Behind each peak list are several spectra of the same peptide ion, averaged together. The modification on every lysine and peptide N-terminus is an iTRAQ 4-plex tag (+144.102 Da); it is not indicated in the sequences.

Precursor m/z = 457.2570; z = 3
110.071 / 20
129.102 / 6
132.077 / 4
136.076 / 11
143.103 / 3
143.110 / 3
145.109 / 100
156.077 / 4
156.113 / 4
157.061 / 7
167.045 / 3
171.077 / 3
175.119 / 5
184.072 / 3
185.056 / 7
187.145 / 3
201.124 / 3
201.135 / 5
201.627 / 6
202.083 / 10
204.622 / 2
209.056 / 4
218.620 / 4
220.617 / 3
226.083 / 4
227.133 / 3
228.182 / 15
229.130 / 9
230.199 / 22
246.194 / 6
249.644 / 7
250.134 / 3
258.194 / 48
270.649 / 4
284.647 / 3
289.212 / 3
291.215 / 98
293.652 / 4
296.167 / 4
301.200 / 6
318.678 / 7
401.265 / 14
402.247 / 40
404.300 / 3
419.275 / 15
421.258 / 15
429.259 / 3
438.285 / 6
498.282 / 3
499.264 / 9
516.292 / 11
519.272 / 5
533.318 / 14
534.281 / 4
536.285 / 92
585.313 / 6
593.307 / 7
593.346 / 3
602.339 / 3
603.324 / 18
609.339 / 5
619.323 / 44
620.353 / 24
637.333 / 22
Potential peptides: {"LYDTISNQK": "99%"}
PTMs: only the fixed ones; Elemental formula: C55[13C]6H100N14[15N]2O19
Assigned peaks: 291.22 = y1; 419.28 = y2; 533.32 = y3; 620.35 = y4; 258.19 = b1; 421.26 = b2; 536.29 = b3; 637.33 = b4; 401.27 = y2-H2O; 402.25 = y2-NH3; 201.63 = y2-NH3++; 516.29 = y3-NH3; 602.34 = y4-H2O; 603.32 = y4-NH3; 619.32 = b4-H2O; 230.20 = a1; 609.34 = a4; 184.07 = int. SN-H2O; 201.12 = int. IS; 202.08 = int. SN; 136.08 = immonium Y; 145.11 = intact tag

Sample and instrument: Derived from Plasmodium falciparum. Fragmentation mode: HCD.